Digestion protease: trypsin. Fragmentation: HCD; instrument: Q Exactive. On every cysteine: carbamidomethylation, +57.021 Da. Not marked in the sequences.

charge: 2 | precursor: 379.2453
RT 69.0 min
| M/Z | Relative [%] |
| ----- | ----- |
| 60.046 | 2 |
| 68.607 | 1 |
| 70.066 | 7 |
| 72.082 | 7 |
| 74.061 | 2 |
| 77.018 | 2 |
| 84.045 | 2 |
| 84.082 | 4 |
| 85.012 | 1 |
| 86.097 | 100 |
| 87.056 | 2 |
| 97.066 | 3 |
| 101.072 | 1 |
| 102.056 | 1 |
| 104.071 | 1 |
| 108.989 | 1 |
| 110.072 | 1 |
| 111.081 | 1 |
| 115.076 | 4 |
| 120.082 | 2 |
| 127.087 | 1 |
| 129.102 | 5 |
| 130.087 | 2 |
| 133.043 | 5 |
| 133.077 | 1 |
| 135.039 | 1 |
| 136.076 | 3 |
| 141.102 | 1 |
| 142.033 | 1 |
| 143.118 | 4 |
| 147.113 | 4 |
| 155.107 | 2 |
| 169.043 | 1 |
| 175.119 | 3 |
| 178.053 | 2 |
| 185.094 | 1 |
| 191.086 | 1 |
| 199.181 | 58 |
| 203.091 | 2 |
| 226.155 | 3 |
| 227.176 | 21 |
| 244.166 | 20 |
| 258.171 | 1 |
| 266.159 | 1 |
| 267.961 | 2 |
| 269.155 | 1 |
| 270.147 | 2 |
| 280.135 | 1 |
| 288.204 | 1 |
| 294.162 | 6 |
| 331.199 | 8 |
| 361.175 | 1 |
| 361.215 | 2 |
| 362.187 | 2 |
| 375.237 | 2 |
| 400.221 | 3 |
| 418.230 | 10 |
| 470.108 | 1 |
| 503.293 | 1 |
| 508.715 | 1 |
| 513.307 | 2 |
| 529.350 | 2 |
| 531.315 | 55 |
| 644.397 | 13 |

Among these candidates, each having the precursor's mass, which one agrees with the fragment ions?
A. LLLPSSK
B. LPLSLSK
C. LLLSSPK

LLLSSPK, choice C. Matched ions (b and y): 6 for A, 2 for B and 8 for C.

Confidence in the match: secure
Fragment ions: imm. S at 60.05, imm. P at 70.07, imm. K-NH3 at 84.08, imm. L/I at 86.10, y1-H2O at 129.10, y1-NH3 at 130.09, y1 at 147.11, SP internal at 185.09, a2 at 199.18, y2-H2O at 226.16, b2 at 227.18, y2 at 244.17, y5^2+ at 266.16, y3 at 331.20, y4-H2O at 400.22, y4 at 418.23, y5-H2O at 513.31, y5 at 531.32, y6 at 644.40